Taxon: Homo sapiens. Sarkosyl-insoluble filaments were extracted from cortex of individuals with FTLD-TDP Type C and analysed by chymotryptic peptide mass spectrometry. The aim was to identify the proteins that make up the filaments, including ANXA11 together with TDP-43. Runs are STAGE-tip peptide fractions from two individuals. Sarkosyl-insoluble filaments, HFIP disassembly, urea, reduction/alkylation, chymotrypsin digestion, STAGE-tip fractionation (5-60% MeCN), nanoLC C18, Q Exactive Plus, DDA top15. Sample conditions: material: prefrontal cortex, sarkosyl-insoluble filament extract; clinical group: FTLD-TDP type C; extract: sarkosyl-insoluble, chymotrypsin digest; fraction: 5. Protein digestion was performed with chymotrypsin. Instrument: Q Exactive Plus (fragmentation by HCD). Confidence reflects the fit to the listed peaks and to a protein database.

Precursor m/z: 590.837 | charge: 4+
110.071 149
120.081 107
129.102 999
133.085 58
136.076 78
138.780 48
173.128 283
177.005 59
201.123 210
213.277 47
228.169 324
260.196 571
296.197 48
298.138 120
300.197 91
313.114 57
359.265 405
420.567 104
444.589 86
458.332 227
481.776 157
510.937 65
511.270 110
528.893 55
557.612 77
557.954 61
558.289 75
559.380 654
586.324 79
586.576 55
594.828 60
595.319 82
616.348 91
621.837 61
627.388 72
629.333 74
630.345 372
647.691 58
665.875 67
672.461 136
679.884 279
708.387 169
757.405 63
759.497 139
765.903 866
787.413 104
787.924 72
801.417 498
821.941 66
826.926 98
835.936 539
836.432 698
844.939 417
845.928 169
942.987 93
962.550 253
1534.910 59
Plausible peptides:
  KGRVSVPTHPEAVGDASLTVVKL [confident]
Modified residues: none
Calculated mass: 2359.3223 Da
Matched intensity: 73%
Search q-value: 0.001
Organism: Homo sapiens
Observed mass: 2359.319 Da
Order not fixed by the main ion series: K1-V6, P7-H9, P10-E11, K22-L23
Labelled peaks: b15++ at 765.903, b17-NH3++ at 836.432, y5 at 559.380, y2 at 260.196, b17-H2O++ at 835.936, b16++ at 801.417, b17++ at 844.939, y3 at 359.265, b12++ at 630.345, VK internal at 228.169, SL-CO internal at 173.128, b13++ at 679.884, b9 at 962.550, y4 at 458.332, SL internal at 201.123, b14++ at 708.387, b9++ at 481.776, H immonium at 110.071, y7 at 759.497, y6 at 672.461, PEA internal at 298.138, b15+++ iso1 at 511.270, b12+++ at 420.567, b19-H2O++ at 942.987, b6 at 627.388, b15+++ at 510.937, b12-NH3++ at 621.837, b11++ at 594.828, parent-NH3++++ at 586.576